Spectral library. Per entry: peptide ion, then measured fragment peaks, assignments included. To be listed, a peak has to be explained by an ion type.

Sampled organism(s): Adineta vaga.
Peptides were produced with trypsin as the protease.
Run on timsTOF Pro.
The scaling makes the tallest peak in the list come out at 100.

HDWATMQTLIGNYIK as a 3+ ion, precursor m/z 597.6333
253.097	16	b2
335.134	17	GNY internal
354.211	7	y6^2
371.657	11	b6^2
423.264	7	y3
439.171	13	b3
448.219	16	IGNY internal
477.203	11	b8-H2O^2
477.691	6	b8-NH3^2
492.200	6	b4-H2O
510.210	59	b4
520.278	8	y4-NH3
537.308	11	y4
583.260	11	a5
591.967	6	p-NH3^3
593.247	78	b5-H2O
594.325	100	y5
611.252	51	b5
707.406	94	y6
724.288	23	b6-H2O
742.299	29	b6
820.491	30	y7
870.365	9	b7
921.543	35	y8
953.396	18	b8-H2O
954.385	17	b8-NH3
Certainty: 99%